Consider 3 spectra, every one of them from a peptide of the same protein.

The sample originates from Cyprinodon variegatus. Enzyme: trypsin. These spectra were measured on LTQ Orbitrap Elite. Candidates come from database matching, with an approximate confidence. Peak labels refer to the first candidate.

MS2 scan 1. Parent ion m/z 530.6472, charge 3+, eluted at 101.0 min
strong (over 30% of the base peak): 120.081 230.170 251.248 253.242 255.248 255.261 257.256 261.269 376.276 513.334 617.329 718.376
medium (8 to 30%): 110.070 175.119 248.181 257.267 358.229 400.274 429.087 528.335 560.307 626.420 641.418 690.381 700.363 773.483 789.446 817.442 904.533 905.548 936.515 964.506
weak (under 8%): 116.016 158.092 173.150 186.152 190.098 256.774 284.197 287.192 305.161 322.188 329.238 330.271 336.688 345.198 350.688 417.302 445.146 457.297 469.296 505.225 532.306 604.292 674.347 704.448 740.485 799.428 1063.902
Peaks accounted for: 376.276 [y1 +K[TMT6plex]]; 513.334 [y2 +H]; 626.420 [y3 +I]; 773.483 [y4 +F]; 287.192 [b1 +[TMT6plex]-G]; 400.274 [b2 +L]; 560.307 [b3 +C[Carbamidomethyl]]; 617.329 [b4 +G]; 718.376 [b5 +T]; 817.442 [b6 +V]; 964.506 [b7 +F]; 700.363 [b5-18]; 799.428 [b6-18]; 532.306 [a3]; 690.381 [a5]; 789.446 [a6]; 936.515 [a7]; 110.070 [imm(H)]; 120.081 [imm(F)]; 230.170 [tag ion]
First choice: [TMT6plex]-GLC[Carbamidomethyl]GTVFIHK[TMT6plex] 99%

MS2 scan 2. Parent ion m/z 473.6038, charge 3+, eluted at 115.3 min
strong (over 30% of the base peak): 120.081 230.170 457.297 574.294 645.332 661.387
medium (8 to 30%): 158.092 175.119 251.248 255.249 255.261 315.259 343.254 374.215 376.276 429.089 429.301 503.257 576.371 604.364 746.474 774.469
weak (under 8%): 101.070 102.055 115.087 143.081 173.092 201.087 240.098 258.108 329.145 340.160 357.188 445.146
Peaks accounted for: 175.119 [y1 +R]; 374.215 [y3 +QA]; 503.257 [y4 +E]; 574.294 [y5 +A]; 645.332 [y6 +A]; 343.254 [b1 +[TMT6plex]-L]; 457.297 [b2 +N]; 604.364 [b3 +F]; 661.387 [b4 +G]; 774.469 [b5 +L]; 158.092 [y1-17]; 357.188 [y3-17]; 315.259 [a1]; 429.301 [a2]; 576.371 [a3]; 746.474 [a5]; 115.087 [internal AA-28]; 143.081 [internal AA]; 173.092 [internal AE-28]; 201.087 [internal AE]; 240.098 [internal EQ-18]; 258.108 [internal EQ]; 329.145 [internal AEQ]; 101.070 [imm(Q)]; 102.055 [imm(E)]; 120.081 [imm(F)]; 230.170 [tag ion]
First choice: [TMT6plex]-LNFGLAAEQAR 99%

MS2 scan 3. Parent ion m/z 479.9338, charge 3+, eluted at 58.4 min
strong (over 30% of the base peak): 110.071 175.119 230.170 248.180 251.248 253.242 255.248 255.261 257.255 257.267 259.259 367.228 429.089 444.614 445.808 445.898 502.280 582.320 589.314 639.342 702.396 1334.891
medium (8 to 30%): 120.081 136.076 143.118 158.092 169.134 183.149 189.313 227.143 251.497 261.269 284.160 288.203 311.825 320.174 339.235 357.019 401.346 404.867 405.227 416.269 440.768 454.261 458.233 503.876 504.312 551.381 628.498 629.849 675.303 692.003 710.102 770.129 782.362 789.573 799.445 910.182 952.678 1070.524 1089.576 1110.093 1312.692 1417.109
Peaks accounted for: 175.119 [y1 +R]; 405.227 [y3 +VM]; 502.280 [y4 +P]; 589.314 [y5 +S]; 702.396 [y6 +L]; 799.445 [y7 +P]; 367.228 [b1 +[TMT6plex]-H]; 454.261 [b2 +S]; 582.320 [b3 +Q]; 639.342 [b4 +G]; 320.174 [b4^2]; 158.092 [y1-17]; 339.235 [a1]; 284.160 [internal SPV]; 110.071 [imm(H)]; 230.170 [tag ion]
First choice: [TMT6plex]-HSQGPLSPVMR 99%

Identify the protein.
Triokinase/FMN cyclase (A0A3Q2CTX9).

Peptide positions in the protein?
LNFGLAAEQAR (46-56), GLCGTVFIHK (83-92), HSQGPLSPVMR (295-305).

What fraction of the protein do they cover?
7% (32 of 489 residues).